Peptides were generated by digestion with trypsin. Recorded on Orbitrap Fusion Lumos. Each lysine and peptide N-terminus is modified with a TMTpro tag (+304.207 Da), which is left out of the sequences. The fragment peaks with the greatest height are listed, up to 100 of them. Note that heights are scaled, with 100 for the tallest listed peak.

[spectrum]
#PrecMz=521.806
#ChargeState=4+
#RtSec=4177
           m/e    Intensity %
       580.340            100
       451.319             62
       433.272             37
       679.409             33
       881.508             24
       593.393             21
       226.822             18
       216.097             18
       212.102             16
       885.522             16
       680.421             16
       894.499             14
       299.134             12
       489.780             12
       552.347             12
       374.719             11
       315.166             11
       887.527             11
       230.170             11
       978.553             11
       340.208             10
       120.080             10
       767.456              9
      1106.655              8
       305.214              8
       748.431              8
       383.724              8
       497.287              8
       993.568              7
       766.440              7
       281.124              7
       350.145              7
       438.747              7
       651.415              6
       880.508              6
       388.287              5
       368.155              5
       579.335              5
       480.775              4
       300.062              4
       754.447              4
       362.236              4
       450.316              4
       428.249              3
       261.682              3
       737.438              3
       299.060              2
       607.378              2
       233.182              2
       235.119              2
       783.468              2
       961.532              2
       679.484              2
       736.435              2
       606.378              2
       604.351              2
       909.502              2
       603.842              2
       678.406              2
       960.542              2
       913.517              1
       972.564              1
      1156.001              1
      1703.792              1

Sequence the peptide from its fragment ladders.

The precursor ion at m/z 521.806 carries charge 4+, so its neutral mass is 2083.195 Da.

Starting from water plus a proton (19.018), the y series reads from the C-terminus:
y1 451.319: +432.301 = K(+304.21)
y3 593.393: +142.074 = a mass that would fit A + A
y4 680.421: +87.028 = S
y5 767.456: +87.035 = S
y6 881.508: +114.052 = N
y7 978.553: +97.045 = P
Subtract the last y ion from the whole peptide (MH+): 1105.65 = an unresolved gap

We read the b series from the N-terminus, starting from a proton (1.007):
b1 362.236: +361.229 = G with the terminal +304.21
b2 433.272: +71.036 = A
b3 580.340: +147.068 = F
b4 679.409: +99.069 = V
b5 766.440: +87.031 = S
b6 894.499: +128.059 = Q
b7 993.568: +99.069 = V
b8 1106.655: +113.087 = L/I

Partial sequence: GAFVSQVLPNSS<142.074>K. L = Leu or Ile.

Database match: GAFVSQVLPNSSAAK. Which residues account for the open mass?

142.074 = AA (calculated 142.074)
Calculated mass 2083.192 Da; observed 2083.195 Da.

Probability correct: 0.99
Matched peaks:
imm F	120.08
internal PN	212.10
internal SQ	216.10
y2 2+	261.68
internal PNS-H2O	281.12
internal PNS	299.13
intact tag	305.21
internal VSQ	315.17
b1	362.24
internal SQVL	428.25
b2	433.27
y1	451.32
y7-H2O 2+	480.78
y7 2+	489.78
a3	552.35
b3	580.34
y3	593.39
a4	651.42
b4	679.41
y4	680.42
b5-H2O	748.43
b5	766.44
y5	767.46
y6	881.51
b6	894.50
y7-H2O	960.54
y7-NH3	961.53
y7	978.55
b7	993.57
b8	1106.66